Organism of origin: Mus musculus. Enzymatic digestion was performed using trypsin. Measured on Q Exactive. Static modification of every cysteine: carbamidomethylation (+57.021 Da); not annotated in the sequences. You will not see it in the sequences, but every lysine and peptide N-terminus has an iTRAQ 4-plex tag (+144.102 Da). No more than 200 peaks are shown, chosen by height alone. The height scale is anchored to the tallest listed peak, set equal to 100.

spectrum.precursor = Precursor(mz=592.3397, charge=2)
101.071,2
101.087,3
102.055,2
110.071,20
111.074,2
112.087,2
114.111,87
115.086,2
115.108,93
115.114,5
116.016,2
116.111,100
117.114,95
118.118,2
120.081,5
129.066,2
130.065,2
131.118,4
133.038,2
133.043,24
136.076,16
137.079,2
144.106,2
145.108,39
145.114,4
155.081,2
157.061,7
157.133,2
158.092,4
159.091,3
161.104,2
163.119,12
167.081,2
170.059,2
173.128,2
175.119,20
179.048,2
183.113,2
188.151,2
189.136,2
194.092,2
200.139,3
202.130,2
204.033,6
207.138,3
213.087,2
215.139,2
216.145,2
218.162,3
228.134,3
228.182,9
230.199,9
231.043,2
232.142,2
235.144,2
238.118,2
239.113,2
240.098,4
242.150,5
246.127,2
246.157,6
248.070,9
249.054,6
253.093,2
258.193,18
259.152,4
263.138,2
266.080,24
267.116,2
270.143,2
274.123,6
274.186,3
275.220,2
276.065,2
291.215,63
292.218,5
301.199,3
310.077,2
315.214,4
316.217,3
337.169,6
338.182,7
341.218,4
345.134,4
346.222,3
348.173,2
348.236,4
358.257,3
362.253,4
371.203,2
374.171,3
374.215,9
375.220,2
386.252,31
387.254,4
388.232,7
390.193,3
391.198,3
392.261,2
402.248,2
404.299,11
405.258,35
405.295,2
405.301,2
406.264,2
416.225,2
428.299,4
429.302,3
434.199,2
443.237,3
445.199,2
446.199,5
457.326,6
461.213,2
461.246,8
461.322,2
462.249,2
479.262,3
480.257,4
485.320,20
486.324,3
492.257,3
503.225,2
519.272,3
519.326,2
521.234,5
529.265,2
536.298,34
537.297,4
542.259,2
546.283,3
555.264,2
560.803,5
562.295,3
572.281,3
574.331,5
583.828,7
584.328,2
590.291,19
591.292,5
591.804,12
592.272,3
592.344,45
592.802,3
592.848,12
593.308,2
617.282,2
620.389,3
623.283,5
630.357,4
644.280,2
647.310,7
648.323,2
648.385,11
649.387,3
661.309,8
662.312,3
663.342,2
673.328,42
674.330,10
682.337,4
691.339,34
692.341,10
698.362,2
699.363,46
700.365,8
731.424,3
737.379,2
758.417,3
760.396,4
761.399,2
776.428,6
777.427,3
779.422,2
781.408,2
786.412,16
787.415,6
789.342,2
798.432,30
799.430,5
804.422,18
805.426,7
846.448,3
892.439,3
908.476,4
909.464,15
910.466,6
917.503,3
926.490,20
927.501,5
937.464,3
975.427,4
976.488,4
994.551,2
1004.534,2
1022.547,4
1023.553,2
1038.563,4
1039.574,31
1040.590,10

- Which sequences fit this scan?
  {"LQVYMNK": 0.99}

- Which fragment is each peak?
  116.111 [tag reporter] | 117.114 [tag reporter] | 115.108 [tag reporter] | 114.111 [tag reporter] | 291.215 [y1] | 699.363 [y4] | 592.344 [parent++] | 145.108 [tag ion] | 405.258 [y2] | 536.298 [y3] | 386.252 [b2] | 798.432 [y5] | 485.320 [b3] | 926.490 [y6] | 258.193 [b1] | 136.076 [immonium Y] | 909.464 [y6-NH3] | 592.848 [parent++ 13C] | 648.385 [b4] | 230.199 [a1] | 700.365 [y4 13C] | 388.232 [y2-NH3] | 583.828 [parent-NH3++] | 910.466 [y6-NH3 13C] | 457.326 [a3] | 799.430 [y5 13C] | 927.501 [y6 13C] | 292.218 [y1 13C] | 115.114 [tag reporter] | 537.297 [y3 13C] | 682.337 [y4-NH3] | 387.254 [b2 13C] | 486.324 [b3 13C] | 274.186 [y1-NH3] | 620.389 [a4] | 649.387 [b4 13C] | 519.272 [y3-NH3] | 358.257 [a2] | 391.198 [int QVY] | 118.118 [tag reporter 13C] | 781.408 [y5-NH3] | 779.422 [b5] | 137.079 [immonium Y 13C] | 584.328 [parent-NH3++ 13C] | 101.071 [immonium Q] | 406.264 [y2 13C]

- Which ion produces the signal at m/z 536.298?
  m/z 536.298 is labelled y3, which refers to the last 3 residues (MNK), charge 1+.

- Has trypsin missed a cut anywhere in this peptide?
  Zero missed sites.